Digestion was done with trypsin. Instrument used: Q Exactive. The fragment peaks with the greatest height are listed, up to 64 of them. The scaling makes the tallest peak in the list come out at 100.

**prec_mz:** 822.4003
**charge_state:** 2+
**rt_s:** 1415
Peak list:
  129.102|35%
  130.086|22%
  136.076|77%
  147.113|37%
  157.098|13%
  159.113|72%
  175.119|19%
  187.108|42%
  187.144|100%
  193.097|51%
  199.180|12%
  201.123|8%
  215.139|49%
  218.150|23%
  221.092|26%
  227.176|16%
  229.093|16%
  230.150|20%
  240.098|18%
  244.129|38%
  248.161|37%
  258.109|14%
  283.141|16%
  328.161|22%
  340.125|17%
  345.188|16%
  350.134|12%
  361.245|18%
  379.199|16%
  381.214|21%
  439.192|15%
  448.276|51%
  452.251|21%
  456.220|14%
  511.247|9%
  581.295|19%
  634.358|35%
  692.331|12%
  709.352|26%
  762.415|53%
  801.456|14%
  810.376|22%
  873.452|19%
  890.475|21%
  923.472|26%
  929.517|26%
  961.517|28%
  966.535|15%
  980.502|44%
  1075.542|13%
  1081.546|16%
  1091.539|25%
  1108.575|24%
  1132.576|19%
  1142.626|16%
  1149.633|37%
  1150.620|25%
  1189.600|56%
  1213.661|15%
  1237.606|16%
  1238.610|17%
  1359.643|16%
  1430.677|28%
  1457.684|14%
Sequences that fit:
#1 SVGYEQGTIQEAYAK 99%
Elemental formula: C72H110N18O26
Theoretical neutral mass: 1642.7839 Da
Matched intensity: 36%
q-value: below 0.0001
Neutral mass: 1642.786 Da
Order taken from the database: S1-V2, G7-I9
Matched peaks: 129.102 y1-H2O; 130.086 y1-NH3; 136.076 immonium Y; 147.113 y1; 159.113 a2; 187.108 b2; 201.123 y2-NH3; 218.150 y2; 244.129 b3; 350.134 int(GYE); 381.214 y3; 452.251 y4; 581.295 y5; 692.331 y6-NH3; 709.352 y6; 980.502 y9; 1091.539 y10-NH3; 1108.575 y10; 1237.606 y11; 1238.610 y11 13C; 1457.684 y13